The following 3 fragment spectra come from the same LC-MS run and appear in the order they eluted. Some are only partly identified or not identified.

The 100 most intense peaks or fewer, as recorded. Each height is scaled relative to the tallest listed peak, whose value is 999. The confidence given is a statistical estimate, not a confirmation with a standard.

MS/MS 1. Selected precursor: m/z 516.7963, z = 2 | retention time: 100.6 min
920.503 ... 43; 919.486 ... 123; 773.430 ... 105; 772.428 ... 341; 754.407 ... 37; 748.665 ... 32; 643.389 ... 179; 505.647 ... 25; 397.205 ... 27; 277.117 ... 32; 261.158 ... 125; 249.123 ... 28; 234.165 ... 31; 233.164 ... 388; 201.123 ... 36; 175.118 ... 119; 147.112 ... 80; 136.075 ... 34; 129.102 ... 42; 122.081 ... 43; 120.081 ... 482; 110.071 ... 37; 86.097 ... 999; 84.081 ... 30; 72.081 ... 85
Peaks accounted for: 147.112 -> y(1) +K; 919.486 -> y(7); 261.158 -> b(2) +IF; 643.389 -> b(5) +P(+15.99)IR; 772.428 -> b(6) +E; 129.102 -> y(1)-H2O; 754.407 -> y(6)-H2O; 233.164 -> a(2); 84.081 -> imm K-NH3; 86.097 -> imm L/I; 120.081 -> imm F; 234.165 -> a(2) isotope; 773.430 -> b(6) isotope
Putative IDs:
* IFP(+15.99)IRENK (confidence 40%)
* other (confidence 60%)

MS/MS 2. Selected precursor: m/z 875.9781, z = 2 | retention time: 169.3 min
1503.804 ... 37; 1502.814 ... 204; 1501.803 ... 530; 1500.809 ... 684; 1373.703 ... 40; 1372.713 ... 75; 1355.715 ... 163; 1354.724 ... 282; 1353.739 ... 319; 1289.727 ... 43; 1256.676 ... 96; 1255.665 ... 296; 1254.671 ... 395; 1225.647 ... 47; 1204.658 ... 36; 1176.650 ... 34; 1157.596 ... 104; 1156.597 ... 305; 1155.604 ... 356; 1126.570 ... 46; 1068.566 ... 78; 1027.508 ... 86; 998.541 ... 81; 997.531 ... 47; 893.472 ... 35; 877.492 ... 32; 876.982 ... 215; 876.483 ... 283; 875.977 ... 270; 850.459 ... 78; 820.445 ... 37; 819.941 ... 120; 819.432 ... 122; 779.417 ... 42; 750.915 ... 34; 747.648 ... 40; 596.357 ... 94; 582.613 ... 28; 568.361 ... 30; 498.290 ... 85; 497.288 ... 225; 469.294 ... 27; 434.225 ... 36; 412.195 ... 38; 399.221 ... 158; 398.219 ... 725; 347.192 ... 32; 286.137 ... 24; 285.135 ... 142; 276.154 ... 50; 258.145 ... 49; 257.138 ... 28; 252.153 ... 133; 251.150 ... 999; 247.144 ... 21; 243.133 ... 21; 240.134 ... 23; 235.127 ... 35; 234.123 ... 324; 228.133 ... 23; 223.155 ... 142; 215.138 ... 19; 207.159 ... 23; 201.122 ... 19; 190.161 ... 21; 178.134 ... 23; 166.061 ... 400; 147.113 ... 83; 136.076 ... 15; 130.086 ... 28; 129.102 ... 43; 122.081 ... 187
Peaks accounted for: nothing assigned
Putative IDs: unassigned

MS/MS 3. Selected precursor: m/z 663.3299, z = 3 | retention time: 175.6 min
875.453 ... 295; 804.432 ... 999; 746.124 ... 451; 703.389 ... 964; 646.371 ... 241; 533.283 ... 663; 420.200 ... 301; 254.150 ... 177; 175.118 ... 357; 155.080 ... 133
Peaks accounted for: 175.118 -> y(1) +R; 420.200 -> y(3) +C(+71.04)A; 533.283 -> y(4) +L; 646.371 -> y(5) +L; 703.389 -> y(6) +G; 804.432 -> y(7) +T
Putative IDs:
* VGLTNYAAC(+57.02)YATGLLC(+71.04)AR (confidence 40%)
* other (confidence 60%)

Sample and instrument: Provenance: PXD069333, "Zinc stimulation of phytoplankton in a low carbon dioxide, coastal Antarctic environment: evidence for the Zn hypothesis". Shipboard incubation experiments with natural coastal Antarctic phytoplankton communities tested whether zinc, iron and vitamin B12 limit growth. Seawater was amended with iron, zinc, B12, combinations, or the iron chelator desferrioxamine B, and the biomass was analysed by metaproteomics to detect zinc and iron stress proteins. Recorded for this sample: organism: marine phytoplankton community (marine metagenome); material: seawater particulate biomass on GFF filter; setting: coastal Antarctic surface ocean, shipboard incubation. Proteolytic enzyme: trypsin. Measured on Orbitrap Fusion.